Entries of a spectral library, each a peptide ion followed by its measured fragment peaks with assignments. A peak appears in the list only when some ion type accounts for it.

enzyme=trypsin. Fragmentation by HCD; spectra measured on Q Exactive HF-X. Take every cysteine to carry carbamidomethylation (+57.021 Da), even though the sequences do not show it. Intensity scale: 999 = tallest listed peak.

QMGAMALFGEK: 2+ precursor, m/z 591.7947
101.073	190	a1
102.057	56	immonium E
104.055	178	immonium M
120.083	301	immonium F
129.068	54	int. GA
129.104	558	y1-H2O
130.088	152	y1-NH3
147.115	313	y1
175.092	55	int. AM-CO
203.088	63	int. AM
205.101	35	int. FG
232.115	219	a2
242.099	186	b2-H2O
243.083	205	b2-NH3
258.148	88	y2-H2O
260.109	179	b2
261.163	51	int. LF
276.161	72	y2
299.122	45	b3-H2O
300.105	328	b3-NH3
317.132	38	b3
331.148	82	int. GAMA
333.181	432	y3
334.144	51	int. FGE
370.160	93	b4-H2O
371.143	530	b4-NH3
480.252	481	y4
501.204	50	b5-H2O
502.186	169	b5-NH3
572.238	135	b6-H2O
573.221	106	b6-NH3
582.788	999	prec-H2O++
664.376	654	y6
795.418	493	y7
832.402	53	b8-H2O
866.455	118	y8
889.422	49	b9-H2O
923.477	743	y9
1018.455	56	b10-H2O
1054.524	98	y10
Probability correct: 99%

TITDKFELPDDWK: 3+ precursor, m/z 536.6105
102.057	56	immonium E
120.083	112	immonium F
129.104	410	y1-H2O
130.088	65	y1-NH3
147.115	131	y1
159.094	60	immonium W
187.147	999	a2
215.142	172	b2
328.118	104	int. PDD
330.170	28	int. ITD
330.657	82	y5++
333.197	242	y2
345.184	40	b6-NH3++
448.225	57	y3
492.255	86	int. TDKF
514.198	25	int. PDDW
518.304	29	int. KFEL
563.248	35	y4
589.305	59	y9++
660.308	319	y5
697.343	95	y11++
706.382	36	b6
773.393	61	y6
835.427	47	b7
902.437	72	y7
1049.508	104	y8
Probability correct: 99%